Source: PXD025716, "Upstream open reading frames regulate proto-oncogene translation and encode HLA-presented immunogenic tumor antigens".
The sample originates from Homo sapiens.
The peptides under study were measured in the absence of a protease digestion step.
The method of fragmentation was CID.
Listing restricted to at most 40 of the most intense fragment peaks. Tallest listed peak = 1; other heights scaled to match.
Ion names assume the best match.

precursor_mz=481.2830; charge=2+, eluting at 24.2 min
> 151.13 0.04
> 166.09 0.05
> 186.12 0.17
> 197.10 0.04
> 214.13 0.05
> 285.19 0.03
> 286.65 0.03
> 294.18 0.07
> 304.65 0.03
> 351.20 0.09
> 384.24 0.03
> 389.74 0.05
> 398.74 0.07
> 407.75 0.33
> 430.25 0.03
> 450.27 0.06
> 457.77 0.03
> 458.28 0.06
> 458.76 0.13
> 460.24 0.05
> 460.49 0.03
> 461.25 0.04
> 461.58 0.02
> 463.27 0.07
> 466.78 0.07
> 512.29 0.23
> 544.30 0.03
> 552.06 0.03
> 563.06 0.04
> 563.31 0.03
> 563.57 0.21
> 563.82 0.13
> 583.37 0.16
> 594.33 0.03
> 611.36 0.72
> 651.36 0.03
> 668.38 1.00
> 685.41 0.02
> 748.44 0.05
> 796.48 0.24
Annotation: 166.09 (y1) | 294.18 (y2) | 351.20 (y3) | 450.27 (y4) | 748.44 (y7) | 214.13 (b2) | 384.24 (b4) | 512.29 (b5) | 611.36 (b6) | 668.38 (b7) | 796.48 (b8) | 398.74 (b8(2+)) | 197.10 (b2-17) | 594.33 (b6-17) | 651.36 (b7-17) | 389.74 (b8-18(2+)) | 583.37 (a6) | 186.12 (int. GK) | 285.19 (int. VGK)
First choice: GRIGQVGKF [99%]
PTMs: none
Molecular formula: C43H72N14O11
Calculated mass: 960.5505 Da
Precursor error: +1.0 ppm
Backbone bonds with an ion: 6 of 8
From protein: 40S small subunit processome assembly factor 1 (FSAF1, Q8NDD1)
Location: 263-271
Precursor neutral mass: 960.551 Da
Order not fixed by the main ion series: G1-R2, I3-G4